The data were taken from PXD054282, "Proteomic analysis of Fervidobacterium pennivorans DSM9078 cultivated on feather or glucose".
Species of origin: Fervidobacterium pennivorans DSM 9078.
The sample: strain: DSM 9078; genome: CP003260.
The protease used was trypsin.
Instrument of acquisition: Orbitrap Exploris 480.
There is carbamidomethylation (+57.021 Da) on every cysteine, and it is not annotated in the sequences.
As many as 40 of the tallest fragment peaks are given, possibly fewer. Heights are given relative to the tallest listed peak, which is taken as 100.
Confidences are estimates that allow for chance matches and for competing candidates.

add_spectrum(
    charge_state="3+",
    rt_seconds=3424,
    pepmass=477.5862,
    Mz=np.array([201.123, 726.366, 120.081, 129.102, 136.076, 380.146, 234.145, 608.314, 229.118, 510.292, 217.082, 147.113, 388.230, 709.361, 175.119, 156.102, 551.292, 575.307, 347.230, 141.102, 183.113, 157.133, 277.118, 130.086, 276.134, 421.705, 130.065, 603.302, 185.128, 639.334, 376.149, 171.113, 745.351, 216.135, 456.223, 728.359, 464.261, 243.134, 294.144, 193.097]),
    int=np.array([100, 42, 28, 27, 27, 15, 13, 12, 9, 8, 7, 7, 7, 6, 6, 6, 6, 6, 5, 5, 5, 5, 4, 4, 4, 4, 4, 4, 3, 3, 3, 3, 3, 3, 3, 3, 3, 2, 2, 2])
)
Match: FKIFGETGYNVR
Confidence: strong, 90%
Modifications: none
Theoretical neutral mass: 1429.7354 Da
Precursor error: +1.0 ppm
Share of listed intensity explained: 22%
Cleavages seen: 5 of 11
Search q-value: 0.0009
Protein: Single-stranded-DNA-specific exonuclease RecJ (Ferpe_0661, H9UB96)
Residues: 492-503
Protein's organism: Fervidobacterium pennivorans
Measured neutral mass: 1429.737 Da
Residues whose order the peaks leave open: F1-E6, N10-V11
Assigned peaks:
imm F	120.081
imm Y	136.076
y1	175.119
y3	388.230
y4	551.292
y5	608.314
y6	709.361